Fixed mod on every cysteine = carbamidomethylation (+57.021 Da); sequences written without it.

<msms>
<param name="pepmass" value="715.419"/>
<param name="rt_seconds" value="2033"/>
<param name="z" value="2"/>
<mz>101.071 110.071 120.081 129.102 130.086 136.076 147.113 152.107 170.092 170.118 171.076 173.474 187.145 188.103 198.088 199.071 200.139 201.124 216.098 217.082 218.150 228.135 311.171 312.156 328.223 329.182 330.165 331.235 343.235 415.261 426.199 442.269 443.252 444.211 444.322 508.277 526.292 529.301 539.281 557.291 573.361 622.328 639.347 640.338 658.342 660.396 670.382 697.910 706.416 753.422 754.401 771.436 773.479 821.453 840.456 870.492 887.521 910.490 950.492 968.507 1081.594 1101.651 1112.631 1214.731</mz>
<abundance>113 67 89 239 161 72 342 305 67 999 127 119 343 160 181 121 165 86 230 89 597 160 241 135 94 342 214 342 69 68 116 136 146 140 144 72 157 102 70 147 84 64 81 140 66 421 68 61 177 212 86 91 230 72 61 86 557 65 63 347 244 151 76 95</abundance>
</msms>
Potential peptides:
  QSLK[hydroxyisobutyryl]NISEIIAK	good
Elemental formula: C63H112N16O21
Theoretical neutral mass: 1428.8188 Da
Share of listed intensity explained: 67%
Bonds covered: 10 of 11
From protein: V-type proton ATPase subunit C 1 (Atp6v1c1, Q9Z1G3)
Taxon: Mus musculus
Stretches of unproven order: Q1-S2
Fragment matches: y2 218.150, y8 887.521, y6 660.396, b8-H2O 968.507, y3 331.235, b3 329.182, y1 147.113, b9-H2O 1081.594, b3-H2O 311.171, y1-H2O 129.102, b2 216.098, y7 773.479, int. ISE 330.165, b6-NH3 753.422, b2-H2O 198.088, prec-H2O^2 706.416, y2-H2O 200.139, y1-NH3 130.086, int. NI 228.135, a2 188.103, b4-NH3 526.292, y9 1101.651, int. ISEI 443.252, y4 444.322, int. NISE 444.211, int. LK[hydroxyisobutyryl]N 442.269, b3-NH3 312.156, b2-NH3 199.071, a1 101.071, int. SLK[hydroxyisobutyryl]N 529.301, y10 1214.731, int. LK[hydroxyisobutyryl] 328.223, int. SE 217.082, y2-NH3 201.124, y8-NH3 870.492, y5 573.361, b5-H2O 639.347

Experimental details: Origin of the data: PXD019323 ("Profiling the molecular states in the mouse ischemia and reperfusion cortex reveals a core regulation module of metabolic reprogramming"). The sample derives from Mus musculus. Digestion protease: trypsin. Fragmentation was carried out by HCD, with Q Exactive Plus as the instrument.